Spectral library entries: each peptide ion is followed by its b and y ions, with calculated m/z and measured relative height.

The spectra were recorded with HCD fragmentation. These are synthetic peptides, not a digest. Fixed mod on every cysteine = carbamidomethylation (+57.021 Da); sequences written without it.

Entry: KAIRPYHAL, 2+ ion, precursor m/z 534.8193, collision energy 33
-----
132.102 | 10 y1
200.139 | 2 b2
203.139 | 15 y2
340.198 | 10 y3
433.753 | 100 b7++
469.272 | 55 b8++
470.772 | 3 y8++
600.314 | 5 y5
729.441 | 20 b6
756.415 | 8 y6
866.500 | 22 b7
869.499 | 16 y7
940.536 | 27 y8
-----

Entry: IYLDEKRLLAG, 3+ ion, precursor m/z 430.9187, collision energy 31
-----
147.076 | 12 y2
260.160 | 2 y3
277.155 | 25 b2
329.224 | 4 y6++
393.745 | 32 y7++
451.259 | 37 y8++
459.756 | 3 b7++
507.801 | 81 y9++
516.298 | 6 b8++
529.346 | 11 y5
589.332 | 100 y10++
657.441 | 19 y6
786.483 | 20 y7
901.510 | 59 y8
918.504 | 2 b7
1014.594 | 6 y9
1031.588 | 3 b8
-----

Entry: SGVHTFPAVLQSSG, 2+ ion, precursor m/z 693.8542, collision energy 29
-----
145.061 | 2 b2
163.071 | 14 y2
250.103 | 17 y3
363.682 | 2 b7++
378.162 | 11 y4
381.188 | 9 b4
399.201 | 8 b8++
448.735 | 20 b9++
482.236 | 14 b5
491.246 | 6 y5
505.277 | 11 b10++
569.306 | 4 b11++
590.314 | 2 y6
612.822 | 8 b12++
629.304 | 35 b6
726.357 | 2 b7
758.404 | 3 y8
797.394 | 34 b8
896.462 | 100 b9
1009.547 | 46 b10
1137.605 | 17 b11
1143.579 | 1 y11
1224.637 | 2 b12
-----

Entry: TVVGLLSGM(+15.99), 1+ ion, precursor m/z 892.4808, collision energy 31
-----
166.053 | 33 y1
201.123 | 44 b2
223.075 | 60 y2
300.192 | 13 b3
310.107 | 100 y3
357.213 | 80 b4
423.191 | 89 y4
470.297 | 77 b5
536.275 | 11 y5
583.381 | 20 b6
593.296 | 24 y6
670.413 | 11 b7
692.365 | 31 y7
-----

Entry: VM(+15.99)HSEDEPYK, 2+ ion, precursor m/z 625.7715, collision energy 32
-----
147.113 | 18 y1
247.111 | 14 b2
310.176 | 10 y2
384.170 | 8 b3
407.229 | 39 y3
422.661 | 2 b7++
471.202 | 7 b4
502.720 | 100 y8++
536.271 | 18 y4
576.237 | 43 y9++
600.245 | 3 b5
651.298 | 13 y5
715.272 | 10 b6
780.341 | 21 y6
844.314 | 18 b7
867.373 | 54 y7
941.367 | 2 b8
1004.432 | 67 y8
1104.430 | 3 b9
1151.467 | 1 y9
-----

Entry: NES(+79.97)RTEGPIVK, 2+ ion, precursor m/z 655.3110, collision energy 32
-----
147.113 | 90 y1
244.093 | 12 b2
246.181 | 100 y2
450.269 | 8 y8++
456.318 | 8 y4
513.340 | 24 y5
797.283 | 8 b6
854.304 | 31 b7
1064.441 | 33 b9
1066.529 | 29 y9
1163.509 | 9 b10
-----

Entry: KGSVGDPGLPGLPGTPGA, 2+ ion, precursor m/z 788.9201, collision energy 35
-----
244.129 | 100 y3
345.177 | 5 y4
372.224 | 1 b4
483.256 | 1 b11++
499.251 | 28 y6
544.273 | 20 b6
612.335 | 6 y7
698.347 | 3 b8
766.409 | 6 y9
811.431 | 31 b9
879.493 | 3 y10
965.505 | 6 b11
1078.589 | 21 b12
1333.711 | 3 b15
-----

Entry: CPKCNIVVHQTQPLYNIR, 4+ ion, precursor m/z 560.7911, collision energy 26
-----
175.119 | 3 y1
283.158 | 4 y4++
288.203 | 1 y2
330.633 | 3 b5++
387.175 | 14 b6++
388.227 | 46 y6++
402.246 | 17 y3
436.710 | 5 b7++
446.553 | 5 b11+++
489.239 | 15 b12+++
521.590 | 3 b13+++
554.773 | 5 b9++
565.309 | 100 y4
618.802 | 8 b10++
635.339 | 6 y10++
660.259 | 7 b5
669.326 | 26 b11++
684.873 | 4 y11++
733.356 | 95 b12++
773.343 | 8 b6
775.446 | 61 y6
838.424 | 11 b14++
971.480 | 3 b8
1004.552 | 1 y8
-----

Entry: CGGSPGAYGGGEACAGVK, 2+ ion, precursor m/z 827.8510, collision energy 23
-----
147.113 | 3 y1
218.059 | 2 b2
275.081 | 7 b3
303.203 | 6 y3
362.113 | 53 b4
374.240 | 2 y4
516.187 | 2 b6
534.270 | 2 y5
587.224 | 20 b7
605.308 | 6 y6
647.298 | 100 y14++
690.814 | 9 y15++
719.325 | 7 y16++
734.350 | 2 y7
750.288 | 20 b8
791.372 | 2 y8
848.393 | 9 y9
905.415 | 45 y10
1050.395 | 2 b12
1068.478 | 44 y11
1139.515 | 7 y12
1196.536 | 6 y13
1293.589 | 68 y14
-----

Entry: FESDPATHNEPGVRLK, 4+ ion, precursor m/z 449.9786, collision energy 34
-----
147.113 | 62 y1
277.118 | 21 b2
335.224 | 55 y6++
416.298 | 8 y3
440.246 | 33 y12+++
479.177 | 7 b4
525.296 | 38 y9++
572.388 | 25 y5
575.820 | 25 y10++
611.339 | 33 y11++
659.865 | 83 y12++
669.441 | 100 y6
798.483 | 15 y7
912.526 | 27 y8
-----

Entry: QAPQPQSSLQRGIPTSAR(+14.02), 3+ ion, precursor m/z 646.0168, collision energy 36
-----
189.135 | 7 y1
200.103 | 4 b2
297.156 | 3 b3
545.304 | 7 y5
600.346 | 3 y11++
643.862 | 10 y12++
707.892 | 8 y13++
715.410 | 3 y7
756.418 | 100 y14++
820.447 | 7 y15++
868.974 | 51 y16++
904.492 | 1 y17++
-----

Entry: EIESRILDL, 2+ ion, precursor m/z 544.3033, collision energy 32
-----
132.102 | 32 y1
243.134 | 11 b2
247.129 | 38 y2
360.213 | 2 y3
615.310 | 7 b5
629.398 | 7 y5
716.430 | 47 y6
728.394 | 8 b6
841.478 | 14 b7
845.473 | 100 y7
956.505 | 12 b8
958.557 | 4 y8
-----

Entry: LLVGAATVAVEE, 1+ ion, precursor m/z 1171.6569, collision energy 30
-----
148.060 | 5 y1
227.175 | 41 b2
277.103 | 12 y2
326.244 | 34 b3
376.171 | 15 y3
383.265 | 29 b4
447.209 | 12 y4
454.302 | 71 b5
525.340 | 90 b6
626.387 | 100 b7
647.325 | 5 y6
725.456 | 51 b8
796.493 | 63 b9
895.561 | 10 b10
-----

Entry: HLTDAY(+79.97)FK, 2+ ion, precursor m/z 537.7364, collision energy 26
-----
147.113 | 8 y1
251.150 | 76 b2
294.181 | 7 y2
352.198 | 4 b3
467.225 | 8 b4
608.248 | 17 y4
723.275 | 9 y5
781.292 | 11 b6
824.323 | 100 y6
928.360 | 10 b7
937.407 | 34 y7
-----